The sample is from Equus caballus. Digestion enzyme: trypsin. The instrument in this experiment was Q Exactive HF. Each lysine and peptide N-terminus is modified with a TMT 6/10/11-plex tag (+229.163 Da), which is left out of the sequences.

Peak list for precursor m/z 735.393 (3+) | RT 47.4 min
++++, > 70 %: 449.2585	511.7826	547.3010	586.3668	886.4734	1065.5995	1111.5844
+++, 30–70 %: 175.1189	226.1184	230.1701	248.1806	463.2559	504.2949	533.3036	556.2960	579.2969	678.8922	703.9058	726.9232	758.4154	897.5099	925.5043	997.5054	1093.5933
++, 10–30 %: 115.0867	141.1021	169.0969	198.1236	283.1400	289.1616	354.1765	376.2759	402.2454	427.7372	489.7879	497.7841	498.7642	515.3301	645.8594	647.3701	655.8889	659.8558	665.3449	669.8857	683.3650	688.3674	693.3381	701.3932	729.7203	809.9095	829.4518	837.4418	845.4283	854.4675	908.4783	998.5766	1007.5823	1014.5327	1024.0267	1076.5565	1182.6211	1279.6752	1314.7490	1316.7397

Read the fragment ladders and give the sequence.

The precursor, m/z 735.393 with charge state 3+, has neutral mass 2203.157 Da.

y ions read from the C-terminal end; the starting point is water plus a proton (19.018):
y1 175.1189: +156.1011 = R
y? 289.1616: +114.0427 = perhaps N, or G + G
y? 402.2454: +113.0838 = L/I
y? 515.3301: +113.0847 = L/I
y? 586.3668: +71.0367 = A
y? 701.3932: +115.0264 = D
y? 758.4154: +57.0222 = G
y? 829.4518: +71.0364 = A
y? 886.4734: +57.0216 = G
y? 1014.5327: +128.0593 = Q
y? 1111.5844: +97.0517 = P
y? 1182.6211: +71.0367 = A
y? 1279.6752: +97.0541 = P
What remains between the final y ion and the whole peptide (MH+)? 924.49 = a gap, not read here

b series from the N-terminal end, starting value H+ (1.007):
b? 854.4675: +853.4602 = a gap, not read here
b? 925.5043: +71.0368 = A
b? 1093.5933: +168.0890 = a gap, perhaps A + P

Combined: [853.4602 Da]APAPQGAGDALL[114.0427 Da]R. These steps give only the mass of each gap. Any L could be I.

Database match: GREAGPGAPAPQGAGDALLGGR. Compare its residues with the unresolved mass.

- (+229.16)-GREAGPG: calculated 853.461, observed 853.4602
- GG: calculated 114.043, observed 114.0427
Total: 2203.166 Da calculated, 2203.157 Da from the precursor.

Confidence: very high
Explained peaks: y(1) +R at 175.1189, y(3) +GG at 289.1616, y(4) +L at 402.2454, y(5) +L at 515.3301, y(6) +A at 586.3668, y(7) +D at 701.3932, y(8) +G at 758.4154, y(9) +A at 829.4518, y(10) +G at 886.4734, y(11) +Q at 1014.5327, y(12) +P at 1111.5844, y(12)++ at 556.2960, y(13) +A at 1182.6211, y(14) +P at 1279.6752, b(7) at 854.4675, b(7)++ at 427.7372, b(8) +A at 925.5043, b(8)++ at 463.2559, b(9)++ +P at 511.7826, b(10) +A at 1093.5933, b(10)++ at 547.3010, b(12)++ +PQ at 659.8558, b(13)++ +G at 688.3674, b(16)++ +AGD at 809.9095, b(17)++ +A at 845.4283, y(11)-NH3 at 997.5054, y(11)-H2O++ at 498.7642, b(5)-NH3 at 683.3650, b(7)-NH3 at 837.4418, b(8)-NH3 at 908.4783, a(8) at 897.5099, a(10) at 1065.5995, parent-NH3+++ at 729.7203, internal-AP-CO at 141.1021, internal-AP at 169.0969, internal-PQ-CO at 198.1236, internal-PQ at 226.1184, internal-PQG at 283.1400, internal-APQG at 354.1765, tag ion at 230.1701